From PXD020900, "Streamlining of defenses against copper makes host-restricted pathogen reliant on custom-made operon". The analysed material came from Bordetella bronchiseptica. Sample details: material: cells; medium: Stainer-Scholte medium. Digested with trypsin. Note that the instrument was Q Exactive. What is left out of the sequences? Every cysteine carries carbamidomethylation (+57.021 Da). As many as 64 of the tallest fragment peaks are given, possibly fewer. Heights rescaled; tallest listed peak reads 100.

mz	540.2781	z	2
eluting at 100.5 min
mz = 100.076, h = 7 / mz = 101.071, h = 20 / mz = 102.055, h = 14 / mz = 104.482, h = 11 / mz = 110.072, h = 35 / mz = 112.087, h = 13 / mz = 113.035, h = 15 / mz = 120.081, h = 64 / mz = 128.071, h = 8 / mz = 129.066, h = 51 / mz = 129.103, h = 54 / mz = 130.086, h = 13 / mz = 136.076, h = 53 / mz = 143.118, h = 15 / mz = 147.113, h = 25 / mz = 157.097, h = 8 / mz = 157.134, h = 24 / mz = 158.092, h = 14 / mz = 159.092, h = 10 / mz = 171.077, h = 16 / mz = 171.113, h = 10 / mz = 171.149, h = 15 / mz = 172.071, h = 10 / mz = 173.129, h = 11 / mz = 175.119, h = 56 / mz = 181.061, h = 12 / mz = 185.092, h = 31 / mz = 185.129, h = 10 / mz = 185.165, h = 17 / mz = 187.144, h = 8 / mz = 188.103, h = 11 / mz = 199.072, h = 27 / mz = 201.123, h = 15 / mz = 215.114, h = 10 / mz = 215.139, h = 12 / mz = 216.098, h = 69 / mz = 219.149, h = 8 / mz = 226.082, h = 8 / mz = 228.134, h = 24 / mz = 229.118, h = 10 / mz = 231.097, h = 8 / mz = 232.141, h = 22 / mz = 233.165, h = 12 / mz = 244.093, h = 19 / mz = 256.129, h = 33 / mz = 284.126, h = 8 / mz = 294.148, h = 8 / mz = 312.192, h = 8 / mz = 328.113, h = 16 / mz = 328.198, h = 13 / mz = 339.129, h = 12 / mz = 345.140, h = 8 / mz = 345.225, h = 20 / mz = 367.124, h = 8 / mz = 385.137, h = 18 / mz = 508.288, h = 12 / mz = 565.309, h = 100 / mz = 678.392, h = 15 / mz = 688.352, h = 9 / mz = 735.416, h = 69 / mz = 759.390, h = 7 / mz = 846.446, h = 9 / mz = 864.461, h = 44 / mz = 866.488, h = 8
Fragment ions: imm(E) 102.055, imm(R-NH3) 112.087, imm(Y) 136.076, internal GL-CO 143.118, y1-NH3 158.092, internal GL 171.113, y1 175.119, a2 188.103, b2-NH3 199.072, y2-NH3 215.114, b2 216.098, internal NE-H2O 226.082, internal GLG 228.134, y2 232.141, internal NE 244.093, b3-NH3 328.113, y3-NH3 328.198, b3 345.140, y3 345.225, b4-NH3 385.137, y4 508.288, y5 565.309, y6 678.392, y7 735.416, y8-H2O 846.446, y8 864.461
Top candidate: TNEGLGYLGR
Certainty: 99%
Calculated mass: 1078.5407 Da; Intensity explained: 52%; Bond coverage: 8 of 9; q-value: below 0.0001; Protein: 2-C-methyl-D-erythritol 2,4-cyclodiphosphate synthase (ispF, Q7WCW4); Location: 137-146; Protein's organism: Bordetella bronchiseptica; Stretches of unproven order: T1-N2